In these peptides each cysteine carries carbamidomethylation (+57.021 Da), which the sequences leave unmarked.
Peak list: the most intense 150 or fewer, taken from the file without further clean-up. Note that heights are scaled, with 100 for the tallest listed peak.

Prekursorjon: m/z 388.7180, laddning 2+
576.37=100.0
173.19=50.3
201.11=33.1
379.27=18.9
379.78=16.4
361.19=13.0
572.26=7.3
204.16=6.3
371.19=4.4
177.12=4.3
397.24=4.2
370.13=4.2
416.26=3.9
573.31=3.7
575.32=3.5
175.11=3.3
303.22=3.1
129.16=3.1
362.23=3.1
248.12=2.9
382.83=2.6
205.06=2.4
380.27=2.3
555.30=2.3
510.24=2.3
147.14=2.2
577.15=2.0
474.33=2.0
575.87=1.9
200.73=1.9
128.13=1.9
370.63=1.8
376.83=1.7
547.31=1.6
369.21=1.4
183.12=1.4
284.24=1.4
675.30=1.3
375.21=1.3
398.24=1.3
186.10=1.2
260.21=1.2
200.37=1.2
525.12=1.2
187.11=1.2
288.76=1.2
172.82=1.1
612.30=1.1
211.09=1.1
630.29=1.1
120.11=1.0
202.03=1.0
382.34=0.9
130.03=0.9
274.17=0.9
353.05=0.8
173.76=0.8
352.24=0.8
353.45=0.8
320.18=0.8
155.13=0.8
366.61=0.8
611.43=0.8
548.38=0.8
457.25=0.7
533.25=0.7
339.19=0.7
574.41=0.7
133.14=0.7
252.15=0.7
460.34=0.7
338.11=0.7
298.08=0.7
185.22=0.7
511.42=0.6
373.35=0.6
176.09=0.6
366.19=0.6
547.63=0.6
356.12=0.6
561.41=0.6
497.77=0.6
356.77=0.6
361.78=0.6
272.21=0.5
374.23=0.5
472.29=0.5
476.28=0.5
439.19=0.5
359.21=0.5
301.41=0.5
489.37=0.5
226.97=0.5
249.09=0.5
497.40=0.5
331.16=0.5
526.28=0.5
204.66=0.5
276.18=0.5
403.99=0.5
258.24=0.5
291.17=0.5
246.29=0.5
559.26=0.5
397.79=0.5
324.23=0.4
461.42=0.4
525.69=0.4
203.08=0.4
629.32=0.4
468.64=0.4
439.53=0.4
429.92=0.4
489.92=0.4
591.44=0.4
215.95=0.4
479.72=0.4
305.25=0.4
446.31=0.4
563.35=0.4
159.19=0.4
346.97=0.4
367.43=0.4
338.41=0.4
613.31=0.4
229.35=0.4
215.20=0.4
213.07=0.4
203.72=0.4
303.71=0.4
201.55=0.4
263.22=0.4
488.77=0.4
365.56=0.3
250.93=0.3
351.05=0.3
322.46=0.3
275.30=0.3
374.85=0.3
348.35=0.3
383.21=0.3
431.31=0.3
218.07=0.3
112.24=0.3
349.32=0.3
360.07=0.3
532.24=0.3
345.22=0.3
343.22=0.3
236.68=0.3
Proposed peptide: TVCLVGK
P(correct): 0.99
Error: -6.1 ppm | Share of listed intensity explained: 62% | Backbone bonds with an ion: 5 of 6 | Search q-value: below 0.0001 | Protein: Cytosol aminopeptidase domain-containing protein (AB1Y20_005256, A0AB34J5C9) | Protein positions: 316-322 | Observed mass: 775.421 Da | Residues whose order the peaks leave open: T1-V2
Annotation:
576.37	y(5)
173.19	a(2)
201.11	b(2)
379.27	precursor-H2O++
361.19	b(3)
204.16	y(2)
416.26	y(4)
573.31	b(5)
303.22	y(3)
129.16	y(1)-H2O
555.30	b(5)-H2O
147.14	y(1)
574.41	b(5) M+1

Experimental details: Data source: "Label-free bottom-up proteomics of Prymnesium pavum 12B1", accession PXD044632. The sample was sourced from Prymnesium parvum. Conditions of this sample: strain: 12B1; material: lyophilized cell pellet; extract: tryptic peptides (urea/SDS lysate). The peptides result from digestion with trypsin. Which instrument and fragmentation? Orbitrap Fusion and CID. Fragment masses are of low resolution, good to about 0.5 m/z.